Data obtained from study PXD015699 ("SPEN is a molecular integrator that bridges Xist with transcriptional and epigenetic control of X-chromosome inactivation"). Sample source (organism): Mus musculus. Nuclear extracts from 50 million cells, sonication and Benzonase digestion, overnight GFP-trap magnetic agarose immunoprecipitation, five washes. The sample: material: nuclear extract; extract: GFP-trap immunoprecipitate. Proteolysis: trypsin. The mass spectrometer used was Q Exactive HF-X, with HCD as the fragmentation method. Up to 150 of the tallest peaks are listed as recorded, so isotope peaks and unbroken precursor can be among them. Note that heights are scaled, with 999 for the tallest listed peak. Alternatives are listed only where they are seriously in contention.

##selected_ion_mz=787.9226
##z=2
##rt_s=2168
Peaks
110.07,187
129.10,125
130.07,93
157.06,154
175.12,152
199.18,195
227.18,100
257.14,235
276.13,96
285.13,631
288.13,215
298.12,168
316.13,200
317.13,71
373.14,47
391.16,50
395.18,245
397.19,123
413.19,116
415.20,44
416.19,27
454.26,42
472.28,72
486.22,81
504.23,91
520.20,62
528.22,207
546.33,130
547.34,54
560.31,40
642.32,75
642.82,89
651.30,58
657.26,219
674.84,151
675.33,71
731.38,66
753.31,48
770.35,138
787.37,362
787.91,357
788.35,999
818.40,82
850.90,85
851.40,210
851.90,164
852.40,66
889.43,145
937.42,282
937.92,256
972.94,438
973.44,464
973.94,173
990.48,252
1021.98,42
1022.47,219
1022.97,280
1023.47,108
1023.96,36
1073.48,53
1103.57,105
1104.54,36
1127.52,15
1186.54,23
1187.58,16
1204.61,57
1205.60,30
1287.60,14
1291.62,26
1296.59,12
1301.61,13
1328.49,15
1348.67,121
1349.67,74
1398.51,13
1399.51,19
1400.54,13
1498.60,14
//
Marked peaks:
175.12 y1
560.31 y4
818.40 y6
889.43 y7
990.48 y8
1103.57 y9
1204.61 y10
1348.67 y12
674.84 y12^2+
731.38 y13^2+
227.18 b2
472.28 b5
415.20 y3-17
1187.58 y10-17
454.26 b5-18
199.18 a2
1349.67 y12 iso1
Match: LLGSTLTAEEKQER, high, 99%
Modified residues: none; Molecular formula: C66H115N19O25; Monoisotopic mass: 1573.8312 Da; Intensity explained: 16%; Bond coverage: 9 of 13; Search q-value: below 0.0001; Source protein: Actin-related protein 5 (Actr5, Q80US4); Location: 284-297; Residues the ladder does not order: G3-S4, K11-E13